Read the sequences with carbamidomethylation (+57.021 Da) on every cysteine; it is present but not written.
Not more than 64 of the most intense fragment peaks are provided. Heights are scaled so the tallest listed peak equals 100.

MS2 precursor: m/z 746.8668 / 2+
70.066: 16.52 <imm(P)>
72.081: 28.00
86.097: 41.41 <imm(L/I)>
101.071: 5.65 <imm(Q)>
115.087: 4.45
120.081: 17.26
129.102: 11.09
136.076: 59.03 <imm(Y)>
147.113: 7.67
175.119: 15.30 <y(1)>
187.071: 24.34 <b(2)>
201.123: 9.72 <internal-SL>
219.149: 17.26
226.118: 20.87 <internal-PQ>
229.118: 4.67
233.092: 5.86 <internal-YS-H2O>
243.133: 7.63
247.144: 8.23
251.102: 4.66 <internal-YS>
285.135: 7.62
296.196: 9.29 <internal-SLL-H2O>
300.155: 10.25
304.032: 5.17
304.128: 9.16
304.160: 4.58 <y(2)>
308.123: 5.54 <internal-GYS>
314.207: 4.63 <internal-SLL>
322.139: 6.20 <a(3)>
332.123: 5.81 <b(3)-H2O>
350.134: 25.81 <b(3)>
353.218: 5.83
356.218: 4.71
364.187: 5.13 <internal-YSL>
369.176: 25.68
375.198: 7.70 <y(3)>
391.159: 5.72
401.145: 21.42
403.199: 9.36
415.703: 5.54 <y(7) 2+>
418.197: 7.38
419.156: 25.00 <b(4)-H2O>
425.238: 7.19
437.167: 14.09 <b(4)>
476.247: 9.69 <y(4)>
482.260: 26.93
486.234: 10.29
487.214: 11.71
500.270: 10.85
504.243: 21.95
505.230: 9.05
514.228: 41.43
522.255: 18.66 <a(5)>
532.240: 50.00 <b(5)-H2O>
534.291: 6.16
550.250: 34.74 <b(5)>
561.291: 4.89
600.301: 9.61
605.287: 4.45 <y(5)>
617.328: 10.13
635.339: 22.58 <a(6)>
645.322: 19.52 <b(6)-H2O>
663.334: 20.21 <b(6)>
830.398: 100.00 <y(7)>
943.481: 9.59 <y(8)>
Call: EGYSLLPQETAER - 99%
Formula: C64H101N17O24
Precursor error: -1.0 ppm
Matched intensity: 61%
Bonds covered: 10 of 12
Protein match: N,N-dimethylglycine oxidase (CNAG_01046, J9VNU4)
Location: 290-302
Taxon: Cryptococcus neoformans
Measured neutral mass: 1491.719 Da

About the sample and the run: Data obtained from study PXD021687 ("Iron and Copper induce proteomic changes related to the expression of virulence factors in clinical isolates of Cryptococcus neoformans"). Material from Cryptococcus neoformans VNI was analysed. Conditions of this sample: strain: clinical isolate 2807 (VNI); material: cytoplasmic protein extract of yeast cells; medium: minimal medium. The proteins were cleaved with trypsin. These spectra were measured on Q Exactive HF.